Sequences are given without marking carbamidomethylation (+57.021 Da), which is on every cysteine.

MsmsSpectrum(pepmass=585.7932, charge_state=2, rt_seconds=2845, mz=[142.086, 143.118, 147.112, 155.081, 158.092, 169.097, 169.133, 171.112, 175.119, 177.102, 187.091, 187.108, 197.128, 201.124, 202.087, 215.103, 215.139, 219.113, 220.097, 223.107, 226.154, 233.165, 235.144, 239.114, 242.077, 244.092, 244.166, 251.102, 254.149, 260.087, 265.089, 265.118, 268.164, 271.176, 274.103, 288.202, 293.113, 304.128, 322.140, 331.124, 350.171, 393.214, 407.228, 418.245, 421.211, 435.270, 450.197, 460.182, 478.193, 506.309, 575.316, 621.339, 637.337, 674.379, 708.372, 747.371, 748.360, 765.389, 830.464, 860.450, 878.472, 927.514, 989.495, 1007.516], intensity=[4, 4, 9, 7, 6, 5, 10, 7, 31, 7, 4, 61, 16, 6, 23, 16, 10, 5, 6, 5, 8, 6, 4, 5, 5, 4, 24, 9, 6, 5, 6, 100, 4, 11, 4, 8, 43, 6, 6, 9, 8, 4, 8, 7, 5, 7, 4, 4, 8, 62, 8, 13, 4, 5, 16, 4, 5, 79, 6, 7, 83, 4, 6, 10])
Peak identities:
175.119  y1
288.202  y2
435.270  y3
506.309  y4
621.339  y5
708.372  y6
765.389  y7
878.472  y8
1007.516  y9
293.113  b2
158.092  y1-NH3
271.176  y2-NH3
418.245  y3-NH3
747.371  y7-H2O
748.360  y7-NH3
265.118  a2
143.118  LG-CO internal
171.112  LG internal
219.113  AF internal
242.077  GSD-H2O internal
260.087  GSD internal
274.103  SDA internal
331.124  GSDA internal
Call: YELGSDAFIR
ID confidence: near certain
Modifications: none
Molecular formula: C53H79N13O17
Calculated mass: 1169.5717 Da
Precursor error: +0.1 ppm
Matched intensity: 59%
Cleavages seen: 9 of 9
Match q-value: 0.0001
Organism: Madurella mycetomatis
Neutral mass: 1169.572 Da
Order not shown by the fragments: none

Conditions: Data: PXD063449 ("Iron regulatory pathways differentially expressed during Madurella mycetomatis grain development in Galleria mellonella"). The sample derives from Madurella mycetomatis. Conditions of this sample: strain: MM55; material: mycelia; treatment: iron limitation; time: 7 days; medium: iron-deplete yeast nitrogen base with glucose and glutamine, pH 6.5; extract: SDS lysate, FASP tryptic digest. Proteolysis was carried out with trypsin. Fragment spectra were generated by HCD and measured on Q Exactive.